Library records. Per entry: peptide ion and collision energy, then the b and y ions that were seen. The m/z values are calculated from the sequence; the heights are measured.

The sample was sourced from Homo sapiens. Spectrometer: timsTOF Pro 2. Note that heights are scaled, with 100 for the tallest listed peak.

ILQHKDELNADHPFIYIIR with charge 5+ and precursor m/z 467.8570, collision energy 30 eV
<peaks>
mass=288.203;height=100 y(2)
mass=355.234;height=64 b(3)
mass=401.287;height=30 y(3)
mass=492.293;height=45 b(4)
mass=564.350;height=70 y(4)
mass=587.324;height=22 y(9)^2
mass=620.388;height=28 b(5)
mass=639.328;height=73 b(11)^2
mass=677.434;height=33 y(5)
mass=707.857;height=16 b(12)^2
mass=735.415;height=39 b(6)
mass=756.384;height=35 b(13)^2
mass=829.918;height=50 b(14)^2
mass=864.457;height=40 b(7)
mass=921.556;height=24 y(7)
mass=977.541;height=57 b(8)
</peaks>

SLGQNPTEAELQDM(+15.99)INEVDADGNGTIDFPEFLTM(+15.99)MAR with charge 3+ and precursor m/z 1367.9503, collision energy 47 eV
<peaks>
mass=500.246;height=50 b(5)
mass=524.232;height=80 y(4)
mass=625.280;height=55 y(5)
mass=698.347;height=100 b(7)
mass=822.892;height=49 y(14)^2
mass=827.389;height=56 b(8)
mass=885.432;height=96 y(7)
mass=898.427;height=47 b(9)
mass=908.424;height=60 y(16)^2
mass=1014.475;height=49 y(8)
mass=1058.969;height=62 y(19)^2
mass=1108.504;height=75 y(20)^2
mass=1111.527;height=73 y(9)
mass=1140.553;height=54 b(11)
mass=1230.046;height=79 y(22)^2
mass=1258.596;height=41 y(10)
mass=1268.612;height=58 b(12)
mass=1481.649;height=87 y(26)^2
mass=1486.707;height=68 y(12)
mass=1643.758;height=63 b(15)
</peaks>

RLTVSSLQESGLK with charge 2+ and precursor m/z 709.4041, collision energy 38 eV
<peaks>
mass=317.218;height=51 y(3)
mass=404.250;height=100 y(4)
mass=470.309;height=24 b(4)
mass=533.293;height=26 y(5)
mass=557.341;height=23 b(5)
mass=644.373;height=52 b(6)
mass=661.352;height=19 y(6)
mass=757.457;height=46 b(7)
mass=774.436;height=30 y(7)
mass=885.515;height=23 b(8)
mass=948.500;height=20 y(9)
mass=1014.558;height=28 b(9)
mass=1047.568;height=26 y(10)
mass=1101.590;height=26 b(10)
mass=1148.616;height=4 y(11)
mass=1158.611;height=31 b(11)
mass=1261.700;height=10 y(12)
mass=1271.695;height=22 b(12)
</peaks>

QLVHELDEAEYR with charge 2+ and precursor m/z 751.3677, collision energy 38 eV
<peaks>
mass=338.182;height=71 y(2)
mass=341.218;height=53 b(3)
mass=467.225;height=83 y(3)
mass=478.277;height=51 b(4)
mass=538.262;height=88 y(4)
mass=607.320;height=43 b(5)
mass=667.305;height=32 y(5)
mass=720.404;height=61 b(6)
mass=782.332;height=76 y(6)
mass=835.431;height=59 b(7)
mass=895.416;height=88 y(7)
mass=964.473;height=100 b(8)
mass=1024.458;height=67 y(8)
mass=1161.517;height=41 y(9)
mass=1164.553;height=43 b(10)
mass=1260.585;height=8 y(10)
</peaks>

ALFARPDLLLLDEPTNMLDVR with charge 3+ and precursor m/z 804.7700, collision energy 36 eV
<peaks>
mass=274.187;height=71 y(2)
mass=389.214;height=33 y(3)
mass=424.718;height=44 y(7)^2
mass=473.245;height=60 y(8)^2
mass=499.295;height=100 b(9)^2
mass=502.298;height=30 y(4)
mass=537.766;height=53 y(9)^2
mass=555.837;height=46 b(10)^2
mass=559.335;height=27 b(5)
mass=612.379;height=49 b(11)^2
mass=633.339;height=35 y(5)
mass=651.822;height=49 y(11)^2
mass=669.893;height=68 b(12)^2
mass=708.364;height=69 y(12)^2
mass=734.414;height=27 b(13)^2
mass=747.382;height=36 y(6)
mass=771.415;height=55 b(7)
mass=821.448;height=33 y(14)^2
mass=848.429;height=34 y(7)
mass=884.499;height=70 b(8)
mass=927.487;height=17 y(16)^2
mass=945.482;height=78 y(8)
mass=956.006;height=41 b(17)^2
mass=997.583;height=64 b(9)
mass=1074.525;height=37 y(9)
mass=1110.667;height=48 b(10)
mass=1114.591;height=30 y(19)^2
mass=1189.552;height=32 y(10)
mass=1223.751;height=27 b(11)
mass=1302.636;height=14 y(11)
mass=1338.778;height=20 b(12)
mass=1415.720;height=18 y(12)
mass=1467.821;height=32 b(13)
</peaks>